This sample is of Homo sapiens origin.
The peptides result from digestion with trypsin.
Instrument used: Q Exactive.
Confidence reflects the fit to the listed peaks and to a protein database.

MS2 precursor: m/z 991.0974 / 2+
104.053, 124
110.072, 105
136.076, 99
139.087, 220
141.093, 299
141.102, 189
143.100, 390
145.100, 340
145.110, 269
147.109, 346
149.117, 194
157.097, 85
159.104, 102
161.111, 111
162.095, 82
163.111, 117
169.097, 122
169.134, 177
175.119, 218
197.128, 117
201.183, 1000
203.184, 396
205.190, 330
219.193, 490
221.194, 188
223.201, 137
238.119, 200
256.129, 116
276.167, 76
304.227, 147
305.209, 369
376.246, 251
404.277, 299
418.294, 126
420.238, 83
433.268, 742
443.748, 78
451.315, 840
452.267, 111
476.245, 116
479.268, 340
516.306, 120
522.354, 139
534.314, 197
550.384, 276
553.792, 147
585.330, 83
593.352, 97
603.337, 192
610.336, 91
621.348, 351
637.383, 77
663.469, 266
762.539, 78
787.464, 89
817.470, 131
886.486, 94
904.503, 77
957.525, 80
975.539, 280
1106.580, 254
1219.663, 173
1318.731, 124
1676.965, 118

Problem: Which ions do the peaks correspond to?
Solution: 451.315 [y(1) +K[iTRAQ8plex]], 550.384 [y(2) +V], 663.469 [y(3) +L], 762.539 [y(4) +V], 433.268 [b(1) +[iTRAQ8plex]-Q], 534.314 [b(2) +T], 621.348 [b(3) +S], 817.470 [b(5) +PV], 904.503 [b(6) +S], 975.539 [b(7) +A], 1106.580 [b(8) +M], 1219.663 [b(9) +L], 1318.731 [b(10) +V], 516.306 [b(2)-H2O], 603.337 [b(3)-H2O], 886.486 [b(6)-H2O], 957.525 [b(7)-H2O], 593.352 [a(3)], 104.053 [imm M]

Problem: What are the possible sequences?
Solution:
* [iTRAQ8plex]-QTSPVSAMLVLVK[iTRAQ8plex]: confident, 99%

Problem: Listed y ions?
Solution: y1, y2, y3 and y4.

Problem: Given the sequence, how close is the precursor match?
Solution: The calculated m/z is 991.1024, so the error is -5.1 ppm.

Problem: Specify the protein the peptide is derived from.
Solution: EGF-containing fibulin-like extracellular matrix protein 1 (EFEMP1, Q12805), residues 441 to 453.

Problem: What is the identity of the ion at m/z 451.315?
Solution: m/z 451.315 is due to y(1), that is, the last residue (K), charge 1+.